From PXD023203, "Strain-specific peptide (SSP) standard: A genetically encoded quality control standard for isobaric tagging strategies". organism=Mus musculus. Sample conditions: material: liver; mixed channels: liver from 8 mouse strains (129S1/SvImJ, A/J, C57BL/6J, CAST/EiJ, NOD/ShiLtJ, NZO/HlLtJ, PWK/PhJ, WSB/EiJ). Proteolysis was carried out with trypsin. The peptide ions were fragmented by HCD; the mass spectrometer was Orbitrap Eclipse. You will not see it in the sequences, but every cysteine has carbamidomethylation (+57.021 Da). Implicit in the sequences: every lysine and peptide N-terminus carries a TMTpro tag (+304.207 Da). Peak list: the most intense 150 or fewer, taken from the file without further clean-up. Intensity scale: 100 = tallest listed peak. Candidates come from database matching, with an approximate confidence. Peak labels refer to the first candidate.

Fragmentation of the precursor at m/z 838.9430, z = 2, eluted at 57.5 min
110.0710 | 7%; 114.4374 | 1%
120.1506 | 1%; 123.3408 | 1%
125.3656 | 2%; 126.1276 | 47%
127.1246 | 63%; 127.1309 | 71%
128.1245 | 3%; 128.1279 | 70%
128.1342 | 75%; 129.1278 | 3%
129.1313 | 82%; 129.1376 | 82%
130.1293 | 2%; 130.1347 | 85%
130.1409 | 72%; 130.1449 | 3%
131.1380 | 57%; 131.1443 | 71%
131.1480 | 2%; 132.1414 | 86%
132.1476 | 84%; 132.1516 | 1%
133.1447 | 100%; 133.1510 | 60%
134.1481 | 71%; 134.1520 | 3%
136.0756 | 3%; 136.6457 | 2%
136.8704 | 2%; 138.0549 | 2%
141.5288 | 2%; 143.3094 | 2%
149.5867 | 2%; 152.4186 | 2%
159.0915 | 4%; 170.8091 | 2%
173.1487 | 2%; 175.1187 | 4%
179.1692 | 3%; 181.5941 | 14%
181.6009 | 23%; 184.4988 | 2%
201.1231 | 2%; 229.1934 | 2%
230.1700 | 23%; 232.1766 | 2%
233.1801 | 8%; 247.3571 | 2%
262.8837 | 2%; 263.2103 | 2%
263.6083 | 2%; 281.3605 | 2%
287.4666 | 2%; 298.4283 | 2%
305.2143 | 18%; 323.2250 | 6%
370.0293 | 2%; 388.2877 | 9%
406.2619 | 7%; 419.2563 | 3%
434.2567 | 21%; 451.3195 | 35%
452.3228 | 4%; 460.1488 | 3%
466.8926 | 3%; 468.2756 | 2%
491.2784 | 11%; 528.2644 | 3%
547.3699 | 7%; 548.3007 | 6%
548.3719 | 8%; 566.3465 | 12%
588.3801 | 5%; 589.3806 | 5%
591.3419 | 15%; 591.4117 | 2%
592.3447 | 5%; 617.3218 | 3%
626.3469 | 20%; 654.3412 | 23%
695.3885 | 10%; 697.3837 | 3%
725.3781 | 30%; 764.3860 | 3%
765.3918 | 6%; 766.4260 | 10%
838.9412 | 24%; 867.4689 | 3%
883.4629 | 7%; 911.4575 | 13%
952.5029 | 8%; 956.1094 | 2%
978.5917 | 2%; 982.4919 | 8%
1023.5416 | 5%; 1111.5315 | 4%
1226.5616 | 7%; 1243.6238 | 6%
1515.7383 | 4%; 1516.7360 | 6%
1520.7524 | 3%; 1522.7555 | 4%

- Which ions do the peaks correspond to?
  reporter ion: 126.1276
reporter ion: 127.1246
reporter ion: 127.1309
reporter ion: 128.1245
reporter ion: 128.1279
reporter ion: 128.1342
reporter ion: 129.1278
reporter ion: 129.1313
reporter ion: 129.1376
reporter ion: 130.1293
reporter ion: 130.1347
reporter ion: 130.1409
reporter ion: 130.1449
reporter ion: 131.1380
reporter ion: 131.1443
reporter ion: 131.1480
reporter ion: 132.1414
reporter ion: 132.1476
reporter ion: 132.1516
reporter ion: 133.1447
reporter ion: 133.1510
reporter ion: 134.1481
reporter ion: 134.1520
Imm-Y: 136.0756
Imm-W: 159.0915
whole tag: 305.2143
a1+: 406.2619
b1+: 434.2567
y1+: 451.3195
y1+ 13C: 452.3228
b2+: 491.2784
y2+: 566.3465
a3+: 626.3469
b3+: 654.3412
y3+: 695.3885
a4+: 697.3837
b4+: 725.3781
y4+: 766.4260
precursor++: 838.9412
a5+: 883.4629
b5+: 911.4575
y5+: 952.5029
b6+: 982.4919
y6+: 1023.5416
b7+: 1111.5315
b8+: 1226.5616
y8+: 1243.6238

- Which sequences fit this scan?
  EGYAWAEDK (confidence 0.99)